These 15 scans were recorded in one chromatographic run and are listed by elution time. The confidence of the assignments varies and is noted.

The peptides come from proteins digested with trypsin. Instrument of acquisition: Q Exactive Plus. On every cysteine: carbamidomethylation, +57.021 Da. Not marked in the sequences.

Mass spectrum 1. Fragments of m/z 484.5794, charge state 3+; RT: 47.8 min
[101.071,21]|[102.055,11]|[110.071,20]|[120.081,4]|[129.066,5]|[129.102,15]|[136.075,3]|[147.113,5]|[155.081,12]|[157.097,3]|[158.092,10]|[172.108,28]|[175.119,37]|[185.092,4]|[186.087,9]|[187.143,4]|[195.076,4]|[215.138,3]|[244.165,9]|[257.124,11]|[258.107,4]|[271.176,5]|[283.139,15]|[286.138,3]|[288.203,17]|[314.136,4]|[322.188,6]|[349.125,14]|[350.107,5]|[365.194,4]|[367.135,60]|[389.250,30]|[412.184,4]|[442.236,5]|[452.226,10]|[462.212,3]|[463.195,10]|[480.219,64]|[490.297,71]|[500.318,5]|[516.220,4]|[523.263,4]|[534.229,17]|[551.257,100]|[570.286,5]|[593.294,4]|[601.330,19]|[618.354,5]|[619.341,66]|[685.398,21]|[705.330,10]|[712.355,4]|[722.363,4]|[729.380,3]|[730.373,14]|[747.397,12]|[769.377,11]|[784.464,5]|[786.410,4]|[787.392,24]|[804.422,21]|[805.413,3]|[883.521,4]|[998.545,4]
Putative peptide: DNHLAPGQQ(deam)TTLR
Probability correct: 85%
Competing matches: DNHLAPGQ(deam)QTTLR (prob. 10%)
Elemental formula: C60H98N20O22
Observed mass: 1450.716 Da
Ion assignments (first sequence): 101.071 -> imm(Q), 110.071 -> imm(H), 155.081 -> int PG, 158.092 -> y1-NH3, 175.119 -> y1, 186.087 -> int GQ, 187.143 -> int TL-CO, 215.138 -> int TL, 258.107 -> int QQ(deam), 271.176 -> y2-NH3, 283.139 -> int PGQ, 288.203 -> y2, 322.188 -> int HLA, 349.125 -> b3-H2O, 350.107 -> b3-NH3, 365.194 -> y6-H2O++, 367.135 -> b3, 389.250 -> y3, 412.184 -> int PGQQ(deam), 442.236 -> y8-H2O++, 452.226 -> a4, 462.212 -> b4-H2O, 463.195 -> b4-NH3, 480.219 -> b4, 490.297 -> y4, 523.263 -> a5, 534.229 -> b5-NH3, 551.257 -> b5, 601.330 -> y5-H2O, 619.341 -> y5, 705.330 -> b7, 730.373 -> y6-NH3, 747.397 -> y6, 786.410 -> y7-H2O, 787.392 -> y7-NH3, 804.422 -> y7

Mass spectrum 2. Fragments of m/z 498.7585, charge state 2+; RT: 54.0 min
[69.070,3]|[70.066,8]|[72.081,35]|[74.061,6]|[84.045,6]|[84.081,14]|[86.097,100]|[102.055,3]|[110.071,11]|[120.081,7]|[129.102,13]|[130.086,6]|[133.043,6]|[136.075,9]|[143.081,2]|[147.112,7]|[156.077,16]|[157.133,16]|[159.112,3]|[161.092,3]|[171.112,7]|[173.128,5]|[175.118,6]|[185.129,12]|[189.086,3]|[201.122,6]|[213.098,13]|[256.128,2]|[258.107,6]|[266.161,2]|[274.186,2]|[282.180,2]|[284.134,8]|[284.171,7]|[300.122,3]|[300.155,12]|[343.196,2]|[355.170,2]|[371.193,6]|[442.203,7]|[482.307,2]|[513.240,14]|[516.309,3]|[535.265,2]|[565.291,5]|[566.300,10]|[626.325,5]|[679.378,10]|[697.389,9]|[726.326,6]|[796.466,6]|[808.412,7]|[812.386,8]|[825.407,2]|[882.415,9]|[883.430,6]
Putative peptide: IADALASAAGH
Probability correct: 99%
Competing matches: nothing close
Elemental formula: C42H69N13O15
Observed mass: 995.502 Da
Ion assignments: 86.097 -> imm(L/I), 110.071 -> imm(H), 143.081 -> int AA, 156.077 -> y1, 157.133 -> a2, 185.129 -> b2, 213.098 -> y2, 258.107 -> int ADA, 284.134 -> y3, 300.155 -> b3, 343.196 -> a4, 355.170 -> y4, 371.193 -> b4, 442.203 -> y5, 513.240 -> y6, 626.325 -> y7, 812.386 -> y9, 883.430 -> y10

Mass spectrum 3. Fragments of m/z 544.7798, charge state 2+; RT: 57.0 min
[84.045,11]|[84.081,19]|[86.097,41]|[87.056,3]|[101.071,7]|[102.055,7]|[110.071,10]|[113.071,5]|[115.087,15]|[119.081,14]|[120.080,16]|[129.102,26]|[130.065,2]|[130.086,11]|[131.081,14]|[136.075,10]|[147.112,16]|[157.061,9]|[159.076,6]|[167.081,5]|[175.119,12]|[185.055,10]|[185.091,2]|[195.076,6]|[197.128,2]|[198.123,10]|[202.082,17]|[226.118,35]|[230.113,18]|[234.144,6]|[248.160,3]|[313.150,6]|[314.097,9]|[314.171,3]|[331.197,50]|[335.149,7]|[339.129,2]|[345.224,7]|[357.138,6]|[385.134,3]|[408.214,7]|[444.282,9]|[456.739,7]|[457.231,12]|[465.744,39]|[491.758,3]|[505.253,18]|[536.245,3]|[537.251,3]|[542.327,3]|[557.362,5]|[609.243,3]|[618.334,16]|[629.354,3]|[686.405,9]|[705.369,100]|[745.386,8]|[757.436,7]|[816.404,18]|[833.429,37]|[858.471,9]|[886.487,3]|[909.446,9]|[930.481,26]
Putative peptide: ASPQSLCGLR
Probability correct: 99%
Competing matches: nothing close
Elemental formula: C44H77N15O15S
Observed mass: 1087.545 Da
Ion assignments: 84.045 -> imm(Q-NH3), 86.097 -> imm(L/I), 101.071 -> imm(Q), 131.081 -> a2, 159.076 -> b2, 167.081 -> int SP-H2O, 175.119 -> y1, 185.091 -> int SP, 198.123 -> int PQ-CO, 226.118 -> int PQ, 313.150 -> int SPQ, 345.224 -> y3, 408.214 -> y7-H2O++, 456.739 -> y8-H2O++, 457.231 -> y8-NH3++, 465.744 -> y8++, 505.253 -> y4, 618.334 -> y5, 705.369 -> y6, 816.404 -> y7-NH3, 833.429 -> y7, 930.481 -> y8

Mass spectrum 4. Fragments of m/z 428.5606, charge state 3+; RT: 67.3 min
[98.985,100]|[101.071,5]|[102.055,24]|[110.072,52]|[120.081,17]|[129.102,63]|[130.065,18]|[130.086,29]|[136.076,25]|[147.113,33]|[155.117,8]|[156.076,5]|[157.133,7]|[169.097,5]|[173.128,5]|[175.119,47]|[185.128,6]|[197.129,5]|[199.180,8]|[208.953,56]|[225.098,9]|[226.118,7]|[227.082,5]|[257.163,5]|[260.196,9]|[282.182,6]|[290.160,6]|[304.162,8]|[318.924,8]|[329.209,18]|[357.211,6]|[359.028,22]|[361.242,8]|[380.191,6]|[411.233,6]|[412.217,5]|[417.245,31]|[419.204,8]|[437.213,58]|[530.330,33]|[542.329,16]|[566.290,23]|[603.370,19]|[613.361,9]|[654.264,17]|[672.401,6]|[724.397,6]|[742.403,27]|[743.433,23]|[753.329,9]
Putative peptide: EHICGGVLLER selected as M+1
Probability correct: 90%
Competing matches: nothing close
Elemental formula: C54H91N17O17S
Observed mass: 1282.660 Da (M+1 peak)
Ion assignments: 102.055 -> a1, 110.072 -> imm(H), 175.119 -> y1, 304.162 -> y2, 380.191 -> b3, 417.245 -> y3, 530.330 -> y4, 654.264 -> b6, 743.433 -> y7, 753.329 -> b7

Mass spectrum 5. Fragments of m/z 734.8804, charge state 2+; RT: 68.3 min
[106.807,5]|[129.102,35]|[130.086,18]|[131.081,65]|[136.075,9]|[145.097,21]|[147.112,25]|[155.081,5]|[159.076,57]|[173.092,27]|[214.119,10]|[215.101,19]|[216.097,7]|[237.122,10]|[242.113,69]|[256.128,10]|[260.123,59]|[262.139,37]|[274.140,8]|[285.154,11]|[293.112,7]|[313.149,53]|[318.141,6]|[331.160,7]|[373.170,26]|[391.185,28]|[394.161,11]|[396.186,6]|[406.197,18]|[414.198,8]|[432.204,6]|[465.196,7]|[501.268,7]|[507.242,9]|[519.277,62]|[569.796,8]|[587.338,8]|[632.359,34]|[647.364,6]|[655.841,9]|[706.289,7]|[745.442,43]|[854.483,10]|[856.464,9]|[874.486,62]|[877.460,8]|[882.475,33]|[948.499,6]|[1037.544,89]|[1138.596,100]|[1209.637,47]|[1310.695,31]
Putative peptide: SATATYELLKEDK
Probability correct: 99%
Competing matches: nothing close
Elemental formula: C64H105N15O24
Observed mass: 1467.746 Da
Ion assignments: 129.102 -> y1-H2O, 130.086 -> y1-NH3, 131.081 -> a2, 136.075 -> imm(Y), 145.097 -> int AT-CO, 147.112 -> y1, 155.081 -> int AT-H2O, 159.076 -> b2, 173.092 -> int AT, 242.113 -> b3-H2O, 256.128 -> int TAT-H2O, 260.123 -> b3, 262.139 -> y2, 274.140 -> int TAT, 293.112 -> int YE, 313.149 -> b4-H2O, 331.160 -> b4, 373.170 -> y3-H2O, 391.185 -> y3, 394.161 -> int TYE, 406.197 -> int YEL, 414.198 -> b5-H2O, 432.204 -> b5, 465.196 -> int ATYE, 501.268 -> y4-H2O, 507.242 -> int TYEL, 519.277 -> y4, 569.796 -> y9++, 632.359 -> y5, 655.841 -> y11++, 745.442 -> y6, 874.486 -> y7, 1037.544 -> y8, 1138.596 -> y9, 1209.637 -> y10

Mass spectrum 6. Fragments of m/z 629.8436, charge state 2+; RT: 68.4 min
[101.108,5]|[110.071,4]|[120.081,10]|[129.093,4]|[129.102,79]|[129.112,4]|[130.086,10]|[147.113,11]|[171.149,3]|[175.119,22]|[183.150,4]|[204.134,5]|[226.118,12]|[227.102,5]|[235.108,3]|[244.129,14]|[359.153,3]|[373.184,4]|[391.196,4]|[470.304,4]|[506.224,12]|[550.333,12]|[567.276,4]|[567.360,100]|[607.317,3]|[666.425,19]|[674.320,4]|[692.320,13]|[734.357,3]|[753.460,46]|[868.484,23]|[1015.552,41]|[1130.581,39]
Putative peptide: KDFDSVPPVVR
Probability correct: 99%
Competing matches: nothing close
Elemental formula: C57H91N15O17
Observed mass: 1257.673 Da
Ion assignments: 101.108 -> a1, 120.081 -> imm(F), 129.112 -> imm(R), 175.119 -> y1, 226.118 -> b2-H2O, 227.102 -> b2-NH3, 244.129 -> b2, 373.184 -> b3-H2O, 391.196 -> b3, 470.304 -> y4, 506.224 -> b4, 550.333 -> y5-NH3, 567.360 -> y5, 666.425 -> y6, 674.320 -> b6-H2O, 692.320 -> b6, 753.460 -> y7, 868.484 -> y8, 1015.552 -> y9, 1130.581 -> y10

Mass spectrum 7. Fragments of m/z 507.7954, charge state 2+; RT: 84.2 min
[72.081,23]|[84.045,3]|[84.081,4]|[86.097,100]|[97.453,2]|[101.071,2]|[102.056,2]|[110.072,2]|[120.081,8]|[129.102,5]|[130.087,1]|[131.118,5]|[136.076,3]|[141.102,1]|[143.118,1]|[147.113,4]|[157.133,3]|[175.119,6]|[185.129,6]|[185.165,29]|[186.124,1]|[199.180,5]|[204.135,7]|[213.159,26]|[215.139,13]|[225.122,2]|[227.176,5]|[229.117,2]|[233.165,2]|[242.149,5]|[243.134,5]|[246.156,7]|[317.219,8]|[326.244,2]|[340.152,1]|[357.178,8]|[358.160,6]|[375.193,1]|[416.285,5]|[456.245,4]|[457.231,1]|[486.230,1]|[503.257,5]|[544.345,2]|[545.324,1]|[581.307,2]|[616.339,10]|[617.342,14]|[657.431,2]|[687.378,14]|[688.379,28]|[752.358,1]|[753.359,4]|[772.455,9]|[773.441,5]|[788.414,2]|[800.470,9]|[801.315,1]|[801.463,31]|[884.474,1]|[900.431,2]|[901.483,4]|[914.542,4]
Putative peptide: LQ(deam)DLQVLGK
Probability correct: 90%
Competing matches: LQDLQ(deam)VLGK (prob. 5%)
Elemental formula: C45H79N11O15
Observed mass: 1013.576 Da
Ion assignments (first sequence): 72.081 -> imm(V), 84.045 -> imm(Q-NH3), 84.081 -> imm(K-NH3), 86.097 -> imm(L/I), 101.071 -> imm(Q), 129.102 -> y1-H2O, 130.087 -> y1-NH3, 147.113 -> y1, 185.165 -> int VL-CO, 186.124 -> y2-H2O, 204.135 -> y2, 213.159 -> int VL, 215.139 -> a2, 225.122 -> b2-H2O, 229.117 -> int DL, 242.149 -> int LQ, 243.134 -> b2, 317.219 -> y3, 340.152 -> b3-H2O, 357.178 -> int DLQ, 358.160 -> b3, 416.285 -> y4, 456.245 -> int DLQV, 544.345 -> y5, 657.431 -> y6, 772.455 -> y7, 884.474 -> y8-NH3

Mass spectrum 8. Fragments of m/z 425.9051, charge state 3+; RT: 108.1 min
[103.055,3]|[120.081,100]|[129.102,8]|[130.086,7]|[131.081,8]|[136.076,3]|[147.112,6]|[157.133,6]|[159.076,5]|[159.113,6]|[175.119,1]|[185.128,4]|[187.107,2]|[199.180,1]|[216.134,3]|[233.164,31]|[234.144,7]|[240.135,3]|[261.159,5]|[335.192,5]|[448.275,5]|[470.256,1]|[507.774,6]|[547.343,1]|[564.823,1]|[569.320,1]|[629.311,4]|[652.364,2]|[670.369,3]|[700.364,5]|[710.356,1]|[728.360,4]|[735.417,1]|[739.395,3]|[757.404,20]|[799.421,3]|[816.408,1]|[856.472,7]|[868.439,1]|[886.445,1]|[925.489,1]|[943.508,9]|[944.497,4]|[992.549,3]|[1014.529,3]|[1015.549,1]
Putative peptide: no confident match
Observed mass: 1274.693 Da

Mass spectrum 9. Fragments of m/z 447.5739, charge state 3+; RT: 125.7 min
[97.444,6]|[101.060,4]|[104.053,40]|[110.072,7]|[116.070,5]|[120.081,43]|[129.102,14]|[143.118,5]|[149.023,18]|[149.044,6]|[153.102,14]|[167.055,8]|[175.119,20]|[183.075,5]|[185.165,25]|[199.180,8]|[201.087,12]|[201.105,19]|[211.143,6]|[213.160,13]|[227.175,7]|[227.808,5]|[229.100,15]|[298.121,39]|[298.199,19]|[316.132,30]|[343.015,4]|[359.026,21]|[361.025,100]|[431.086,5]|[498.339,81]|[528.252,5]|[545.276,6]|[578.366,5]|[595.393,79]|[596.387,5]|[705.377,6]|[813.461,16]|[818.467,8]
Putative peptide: EAVPMSMPPILR
Probability correct: 90%
Competing matches: nothing close
Elemental formula: C59H101N15O16S2
Observed mass: 1339.700 Da
Ion assignments: 104.053 -> imm(M), 175.119 -> y1, 183.075 -> b2-H2O, 201.087 -> b2, 298.121 -> int PMS-H2O, 298.199 -> y5++, 316.132 -> int PMS, 498.339 -> y4, 528.252 -> b5, 578.366 -> y5-NH3, 595.393 -> y5, 813.461 -> y7

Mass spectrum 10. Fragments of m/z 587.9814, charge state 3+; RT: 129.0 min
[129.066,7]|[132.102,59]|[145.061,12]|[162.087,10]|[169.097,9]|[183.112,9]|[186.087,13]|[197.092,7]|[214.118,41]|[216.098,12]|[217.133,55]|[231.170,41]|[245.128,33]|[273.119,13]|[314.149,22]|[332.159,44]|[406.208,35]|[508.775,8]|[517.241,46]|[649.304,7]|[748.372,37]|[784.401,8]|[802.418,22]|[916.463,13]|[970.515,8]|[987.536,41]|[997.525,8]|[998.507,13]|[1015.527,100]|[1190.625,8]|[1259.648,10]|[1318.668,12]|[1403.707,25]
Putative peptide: VNTNYRPGLPFSGQVL
Probability correct: 90%
Competing matches: nothing close
Elemental formula: C80H124N22O23
Observed mass: 1760.922 Da
Ion assignments: 132.102 -> y1, 145.061 -> int SG, 186.087 -> int GQ, 197.092 -> b2-NH3, 214.118 -> b2, 216.098 -> int NT, 217.133 -> int PF-CO, 231.170 -> y2, 245.128 -> int PF, 273.119 -> int SGQ, 314.149 -> int PFS-H2O, 332.159 -> int PFS, 517.241 -> int PFSGQ, 748.372 -> b6, 987.536 -> a9, 997.525 -> b9-H2O, 998.507 -> b9-NH3, 1015.527 -> b9, 1259.648 -> b11, 1403.707 -> b13

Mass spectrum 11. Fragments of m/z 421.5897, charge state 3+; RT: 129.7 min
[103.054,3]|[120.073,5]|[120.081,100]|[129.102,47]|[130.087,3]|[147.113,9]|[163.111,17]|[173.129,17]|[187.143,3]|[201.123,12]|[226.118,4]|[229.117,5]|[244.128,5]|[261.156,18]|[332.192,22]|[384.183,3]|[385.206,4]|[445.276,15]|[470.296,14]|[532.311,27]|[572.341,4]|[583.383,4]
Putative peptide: LKLDIFSLANK selected as M+1
Probability correct: 99%
Competing matches: nothing close
Elemental formula: C59H100N14O16
Protein: Rhoptry-associated protein 1 (PBANKA_1032100, A0A509ALK9)
Observed mass: 1261.747 Da (M+1 peak)
Ion assignments: 120.081 -> imm(F), 129.102 -> y1-H2O, 130.087 -> y1-NH3, 147.113 -> y1, 173.129 -> int SL-CO, 201.123 -> int SL, 229.117 -> int LD, 244.128 -> y2-NH3, 261.156 -> y2, 332.192 -> y3, 445.276 -> y4, 470.296 -> b4, 532.311 -> y5, 583.383 -> b5

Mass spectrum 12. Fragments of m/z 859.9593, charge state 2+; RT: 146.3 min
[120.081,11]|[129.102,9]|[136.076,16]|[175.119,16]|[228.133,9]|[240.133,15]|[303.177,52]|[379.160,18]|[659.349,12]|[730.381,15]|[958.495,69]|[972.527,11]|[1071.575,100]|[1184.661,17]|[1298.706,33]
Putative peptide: GVTYNIIVEALQN(deam)QR
Probability correct: 95%
Competing matches: nothing close
Elemental formula: C75H123N21O25
Observed mass: 1717.904 Da
Ion assignments: 129.102 -> a2, 136.076 -> imm(Y), 175.119 -> y1, 228.133 -> int NI, 240.133 -> b3-H2O, 303.177 -> y2, 379.160 -> int TYN, 659.349 -> y5, 730.381 -> y6, 958.495 -> y8, 1071.575 -> y9, 1184.661 -> y10, 1298.706 -> y11

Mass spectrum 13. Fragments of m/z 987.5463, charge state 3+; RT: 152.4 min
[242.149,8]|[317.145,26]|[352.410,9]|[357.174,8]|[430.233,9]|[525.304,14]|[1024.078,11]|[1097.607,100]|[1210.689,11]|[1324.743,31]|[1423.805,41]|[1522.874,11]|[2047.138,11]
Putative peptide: TTNINEIQPSVLQVVNLPIVERPVCK
Probability correct: 90%
Competing matches: nothing close
Elemental formula: C130H222N36O40S
Observed mass: 2959.617 Da
Ion assignments: 242.149 -> int IQ, 317.145 -> b3, 357.174 -> int INE, 430.233 -> b4, 525.304 -> int PSVLQ, 1024.078 -> y18++, 1097.607 -> y9, 1210.689 -> y10, 1324.743 -> y11, 1423.805 -> y12, 1522.874 -> y13, 2047.138 -> y18

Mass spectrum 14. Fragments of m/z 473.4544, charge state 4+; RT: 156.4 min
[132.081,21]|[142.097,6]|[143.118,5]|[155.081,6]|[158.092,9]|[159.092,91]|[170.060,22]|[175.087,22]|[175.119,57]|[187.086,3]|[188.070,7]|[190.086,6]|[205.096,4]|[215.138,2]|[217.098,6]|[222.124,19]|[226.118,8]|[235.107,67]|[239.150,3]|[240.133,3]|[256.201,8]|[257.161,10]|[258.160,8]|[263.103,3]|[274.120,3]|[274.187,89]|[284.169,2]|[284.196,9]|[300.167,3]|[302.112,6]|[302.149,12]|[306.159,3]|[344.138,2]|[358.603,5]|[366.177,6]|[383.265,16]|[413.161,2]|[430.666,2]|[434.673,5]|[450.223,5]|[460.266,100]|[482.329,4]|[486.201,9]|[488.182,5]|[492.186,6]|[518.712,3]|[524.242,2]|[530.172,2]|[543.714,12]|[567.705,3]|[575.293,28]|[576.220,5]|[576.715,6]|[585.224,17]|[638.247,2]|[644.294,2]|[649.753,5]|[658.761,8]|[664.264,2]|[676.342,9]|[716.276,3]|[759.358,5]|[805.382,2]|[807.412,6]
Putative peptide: DFWDNLEKETDWVR and a calcium ion in place of two protons (+37.947 Da), position not fixed by the fragments
Probability correct: 90%
Competing matches: nothing close
Observed mass: 1889.788 Da
Ion assignments: 158.092 -> y1-NH3, 159.092 -> imm(W), 175.119 -> y1, 222.124 -> y3-NH3++, 235.107 -> a2, 257.161 -> y2-NH3, 263.103 -> b2, 274.120 -> int DW-CO, 274.187 -> y2, 302.112 -> int DW, 460.266 -> y3, 543.714 -> b8++, 575.293 -> y4, 649.753 -> b10-H2O++, 658.761 -> b10++, 676.342 -> y5, 716.276 -> b11++, 805.382 -> y6

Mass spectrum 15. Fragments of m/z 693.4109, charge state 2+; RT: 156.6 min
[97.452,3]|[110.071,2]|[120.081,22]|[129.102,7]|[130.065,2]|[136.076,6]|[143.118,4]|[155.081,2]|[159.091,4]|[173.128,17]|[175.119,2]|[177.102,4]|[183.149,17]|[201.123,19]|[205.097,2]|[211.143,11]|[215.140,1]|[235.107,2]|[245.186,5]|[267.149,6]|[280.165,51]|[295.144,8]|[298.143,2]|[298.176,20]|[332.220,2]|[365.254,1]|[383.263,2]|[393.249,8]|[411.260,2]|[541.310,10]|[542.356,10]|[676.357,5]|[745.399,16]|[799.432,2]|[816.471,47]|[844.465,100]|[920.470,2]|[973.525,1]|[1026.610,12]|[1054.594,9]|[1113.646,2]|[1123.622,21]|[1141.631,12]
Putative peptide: RVIGDFGVPISIL
Probability correct: 85%
Competing matches: another sequence or form (prob. 15%)
Elemental formula: C65H108N16O17
Observed mass: 1384.807 Da
Ion assignments: 120.081 -> imm(F), 173.128 -> int IS-CO, 177.102 -> int FG-CO, 183.149 -> int PI-CO, 201.123 -> int IS, 205.097 -> int FG, 211.143 -> int PI, 245.186 -> y2, 280.165 -> int PIS-H2O, 298.176 -> int PIS, 332.220 -> y3, 411.260 -> int PISI, 541.310 -> b5, 542.356 -> y5, 745.399 -> b7, 816.471 -> a8, 844.465 -> b8, 1026.610 -> a10, 1054.594 -> b10, 1113.646 -> a11, 1123.622 -> b11-H2O, 1141.631 -> b11